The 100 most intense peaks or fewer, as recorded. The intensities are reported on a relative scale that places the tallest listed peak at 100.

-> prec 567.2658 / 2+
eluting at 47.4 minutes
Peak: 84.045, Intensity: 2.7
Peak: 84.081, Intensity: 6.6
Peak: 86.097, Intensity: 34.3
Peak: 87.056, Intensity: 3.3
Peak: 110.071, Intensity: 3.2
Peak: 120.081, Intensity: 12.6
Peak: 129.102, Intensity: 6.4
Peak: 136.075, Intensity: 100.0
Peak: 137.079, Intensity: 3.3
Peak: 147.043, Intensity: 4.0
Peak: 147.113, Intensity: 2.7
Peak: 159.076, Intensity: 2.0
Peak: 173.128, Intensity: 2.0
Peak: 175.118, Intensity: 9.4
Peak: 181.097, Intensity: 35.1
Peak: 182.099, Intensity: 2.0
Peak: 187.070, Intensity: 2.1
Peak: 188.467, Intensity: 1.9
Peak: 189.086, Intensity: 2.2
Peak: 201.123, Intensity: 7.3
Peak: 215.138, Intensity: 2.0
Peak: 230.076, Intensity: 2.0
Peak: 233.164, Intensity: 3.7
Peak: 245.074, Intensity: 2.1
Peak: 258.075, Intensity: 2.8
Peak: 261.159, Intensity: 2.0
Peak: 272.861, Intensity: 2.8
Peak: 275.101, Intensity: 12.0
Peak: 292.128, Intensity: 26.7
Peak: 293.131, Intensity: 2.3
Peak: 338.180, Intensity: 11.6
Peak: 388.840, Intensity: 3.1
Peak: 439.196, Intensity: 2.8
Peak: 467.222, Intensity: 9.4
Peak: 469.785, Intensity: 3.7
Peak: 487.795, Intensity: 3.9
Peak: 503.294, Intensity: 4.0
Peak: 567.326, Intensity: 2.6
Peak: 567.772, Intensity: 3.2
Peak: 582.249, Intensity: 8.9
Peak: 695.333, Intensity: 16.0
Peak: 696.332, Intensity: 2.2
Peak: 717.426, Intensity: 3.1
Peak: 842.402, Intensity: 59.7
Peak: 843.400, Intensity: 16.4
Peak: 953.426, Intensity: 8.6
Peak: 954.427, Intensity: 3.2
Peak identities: y1 = 175.118, y2 = 338.180, y3 = 467.222, y4 = 582.249, y5 = 695.333, y6 = 842.402, b2 = 292.128, b3 = 439.196, y7-NH3 = 953.426, b2-NH3 = 275.101, internal FL-CO = 233.164, internal DE = 245.074, internal FL = 261.159, imm. E-H2O = 84.045, imm. L/I = 86.097, imm. F = 120.081, imm. Y = 136.075, imm. Y 13C = 137.079, b2 13C = 293.131, y5 13C = 696.332, y6 13C = 843.400, y7-NH3 13C = 954.427
Likeliest peptide: YQFLDEYR
Posterior probability: 0.99
Not ruled out: nothing close
Modified residues: none
Elemental formula: C53H72N12O16
Monoisotopic mass: 1132.5189 Da
Explained intensity: 75%
Bond coverage: 6 of 7
Measured neutral mass: 1132.517 Da
Residues whose order the peaks leave open: Y1-Q2

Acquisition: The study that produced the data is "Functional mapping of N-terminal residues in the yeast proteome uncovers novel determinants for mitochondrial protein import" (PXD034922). Source species: Saccharomyces cerevisiae. Sample details: strain: BY4741; material: cells; genotype: NAT3-protein A tagged; treatment: bait Nat3p (NatB); extract: IgG affinity purification of translating ribosomes (sel-TRAP). Proteolysis: trypsin. Tandem mass spectra were obtained on Q Exactive by means of HCD fragmentation.